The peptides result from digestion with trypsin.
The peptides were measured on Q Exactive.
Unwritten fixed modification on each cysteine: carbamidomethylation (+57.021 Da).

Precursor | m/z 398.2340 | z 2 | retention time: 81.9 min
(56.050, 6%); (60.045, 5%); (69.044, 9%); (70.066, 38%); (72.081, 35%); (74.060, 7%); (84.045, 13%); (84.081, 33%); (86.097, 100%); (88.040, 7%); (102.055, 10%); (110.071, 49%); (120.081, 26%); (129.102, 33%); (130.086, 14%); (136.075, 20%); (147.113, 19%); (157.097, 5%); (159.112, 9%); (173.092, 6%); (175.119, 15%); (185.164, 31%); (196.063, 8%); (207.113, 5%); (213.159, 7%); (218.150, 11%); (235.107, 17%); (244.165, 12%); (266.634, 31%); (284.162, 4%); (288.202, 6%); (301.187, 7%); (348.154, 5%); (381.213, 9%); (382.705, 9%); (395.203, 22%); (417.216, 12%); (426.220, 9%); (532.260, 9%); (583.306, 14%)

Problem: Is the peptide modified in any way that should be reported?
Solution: No, there is none to report.

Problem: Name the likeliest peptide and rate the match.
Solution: IVTTYAK (99%)

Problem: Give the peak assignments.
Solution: 72.081 imm. V, 74.060 imm. T, 84.081 imm. K-NH3, 86.097 imm. L/I, 129.102 y_1-H2O, 130.086 y_1-NH3, 136.075 imm. Y, 147.113 y_1, 185.164 a_2, 213.159 b_2, 218.150 y_2, 381.213 y_3, 583.306 y_5

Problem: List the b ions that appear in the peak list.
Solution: b2.

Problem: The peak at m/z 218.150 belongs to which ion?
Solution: The ion y_2 gives the peak at m/z 218.150; it corresponds to the last 2 residues (AK), charge 1+.

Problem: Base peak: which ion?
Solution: m/z 86.097 = imm. L/I; the immonium ion of leucine or isoleucine.